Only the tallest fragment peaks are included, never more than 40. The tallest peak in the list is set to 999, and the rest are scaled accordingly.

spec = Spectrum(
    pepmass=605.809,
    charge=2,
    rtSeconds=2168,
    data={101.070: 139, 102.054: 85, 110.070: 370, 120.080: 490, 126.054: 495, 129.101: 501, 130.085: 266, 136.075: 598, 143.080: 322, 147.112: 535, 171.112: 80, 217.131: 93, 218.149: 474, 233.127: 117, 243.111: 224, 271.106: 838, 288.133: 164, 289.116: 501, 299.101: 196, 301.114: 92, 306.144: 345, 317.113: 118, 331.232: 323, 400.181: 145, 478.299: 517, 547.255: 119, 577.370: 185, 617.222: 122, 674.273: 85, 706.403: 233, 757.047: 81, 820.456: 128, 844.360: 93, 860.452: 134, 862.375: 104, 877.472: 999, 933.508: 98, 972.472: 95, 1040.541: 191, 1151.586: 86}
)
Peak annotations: 147.11 is y1 +K | 218.15 is y2 +A | 331.23 is y3 +L | 478.30 is y4 +F | 577.37 is y5 +V | 706.40 is y6 +E | 820.46 is y7 +N | 877.47 is y8 +G | 1040.54 is y9 +Y | 129.10 is y1-H2O | 130.09 is y1-NH3 | 860.45 is y8-NH3 | 317.11 is b2-NH3 | 617.22 is b5-NH3 | 862.38 is b7-H2O | 143.08 is a1 | 306.14 is a2 | 301.11 is int GNE | 400.18 is int GNEV | 101.07 is Q immonium | 102.05 is E immonium | 120.08 is F immonium | 136.08 is Y immonium
Candidates, best first: {"(ac)-QYGNEVFLAK": "99%"}
Calculated mass: 1209.6030 Da
Measured neutral mass: 1209.603 Da
Order taken from the database: none

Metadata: Sampled organism(s): Homo sapiens. Proteins were digested with trypsin. Fragmentation method: HCD.